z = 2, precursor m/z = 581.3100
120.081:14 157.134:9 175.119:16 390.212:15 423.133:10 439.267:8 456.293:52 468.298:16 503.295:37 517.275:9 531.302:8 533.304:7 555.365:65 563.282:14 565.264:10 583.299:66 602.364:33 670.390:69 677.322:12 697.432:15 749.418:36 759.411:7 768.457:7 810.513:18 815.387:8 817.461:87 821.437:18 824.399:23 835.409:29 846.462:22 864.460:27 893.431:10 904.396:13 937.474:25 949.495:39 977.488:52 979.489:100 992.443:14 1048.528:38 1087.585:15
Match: LAC[Carbamidomethyl]FDVPLAR
Confidence in the match: 99%
Modifications: carbamidomethylation on C3
Molecular formula: C52H84N14O14S
Calculated mass: 1160.6012 Da
Explained intensity: 39%
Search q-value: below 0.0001
Protein: Non-specific serine/threonine protein kinase (BN1205_015350, B9Q562)
Position in protein: 6291-6300
Measured neutral mass: 1160.605 Da
Order not fixed by the main ion series: P7-A9
Identified fragments:
175.119 y1
456.293 y4
555.365 y5
670.390 y6
817.461 y7
977.488 y8
1048.528 y9
439.267 y4-NH3
157.134 a2
423.133 int(C[Carbamidomethyl]FD)
120.081 Imm-F
Likely also present: ALDDFVLGSAR (2+), giving y4 390.212, y5 503.295, y6 602.364, y8 864.460, y9 979.489

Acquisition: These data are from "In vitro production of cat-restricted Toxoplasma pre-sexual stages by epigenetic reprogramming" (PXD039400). The study's record names Homo sapiens and Toxoplasma gondii RH. The sample: strain: RH AP2XII-1 mAID / AP2XI-2 mAID; material: infected human foreskin fibroblast cells; genotype: AP2XII-1 and AP2XI-2 conditional double knockdown (auxin-inducible degron); treatment: indole-3-acetic acid (AP2 depletion); time: 48 h; medium: DMEM with 10% fetal bovine serum. Proteins were cut into peptides with trypsin. Recorded on Q Exactive HF.